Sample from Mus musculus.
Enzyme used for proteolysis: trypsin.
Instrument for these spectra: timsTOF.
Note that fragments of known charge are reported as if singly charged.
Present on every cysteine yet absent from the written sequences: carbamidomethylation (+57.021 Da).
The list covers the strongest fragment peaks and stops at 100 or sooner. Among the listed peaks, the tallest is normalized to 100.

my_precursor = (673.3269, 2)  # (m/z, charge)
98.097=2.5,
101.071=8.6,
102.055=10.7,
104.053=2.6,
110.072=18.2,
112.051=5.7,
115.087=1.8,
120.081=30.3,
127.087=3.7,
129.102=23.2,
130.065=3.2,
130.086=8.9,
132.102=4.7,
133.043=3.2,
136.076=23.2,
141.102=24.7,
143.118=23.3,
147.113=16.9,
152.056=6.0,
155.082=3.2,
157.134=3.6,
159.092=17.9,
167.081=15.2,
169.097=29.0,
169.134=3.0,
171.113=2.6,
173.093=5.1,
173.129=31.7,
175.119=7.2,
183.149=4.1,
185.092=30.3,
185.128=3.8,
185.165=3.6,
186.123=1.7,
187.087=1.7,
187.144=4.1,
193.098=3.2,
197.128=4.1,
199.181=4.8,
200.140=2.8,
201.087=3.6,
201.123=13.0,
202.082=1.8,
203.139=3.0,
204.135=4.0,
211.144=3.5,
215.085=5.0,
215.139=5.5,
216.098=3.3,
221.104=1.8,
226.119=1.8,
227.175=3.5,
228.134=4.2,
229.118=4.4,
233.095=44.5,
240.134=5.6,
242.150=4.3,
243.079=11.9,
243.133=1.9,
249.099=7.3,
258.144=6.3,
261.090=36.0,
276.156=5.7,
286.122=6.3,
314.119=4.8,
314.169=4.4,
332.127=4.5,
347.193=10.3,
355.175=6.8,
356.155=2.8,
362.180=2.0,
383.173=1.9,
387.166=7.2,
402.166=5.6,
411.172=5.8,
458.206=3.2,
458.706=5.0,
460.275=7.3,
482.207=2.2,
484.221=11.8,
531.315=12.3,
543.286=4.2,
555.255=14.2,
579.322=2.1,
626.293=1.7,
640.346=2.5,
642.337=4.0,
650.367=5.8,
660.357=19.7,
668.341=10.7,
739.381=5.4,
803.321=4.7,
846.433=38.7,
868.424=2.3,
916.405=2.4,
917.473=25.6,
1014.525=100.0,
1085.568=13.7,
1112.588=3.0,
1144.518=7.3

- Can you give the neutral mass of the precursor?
  With 1.00728 as the proton mass, (m/z − 1.00728) × 2 = 1344.639 Da.

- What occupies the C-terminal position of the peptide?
  The residue is lysine (K).

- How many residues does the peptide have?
  12 residues.

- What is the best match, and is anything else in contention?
  EMAPAWEALAEK
P(correct): 99%

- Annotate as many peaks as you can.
  147.113: y(1), 276.156: y(2), 347.193: y(3), 460.275: y(4), 531.315: y(5), 660.357: y(6), 846.433: y(7), 917.473: y(8), 1014.525: y(9), 1085.568: y(10), 543.286: y(10)(2+), 261.090: b(2), 332.127: b(3), 129.102: y(1)-H2O, 130.086: y(1)-NH3, 258.144: y(2)-H2O, 243.079: b(2)-H2O, 314.119: b(3)-H2O, 411.172: b(4)-H2O, 482.207: b(5)-H2O, 102.055: a(1), 233.095: a(2), 141.102: internal-AP-CO, 157.134: internal-AL-CO, 169.097: internal-AP, 173.093: internal-EA-CO, 185.128: internal-AL, 201.087: internal-EA, 240.134: internal-APA, 314.169: internal-EAL, 355.175: internal-PAW, 387.166: internal-AWE, 458.206: internal-AWEA, 484.221: internal-PAWE, 555.255: internal-PAWEA, 668.341: internal-PAWEAL, 104.053: M immonium, 159.092: W immonium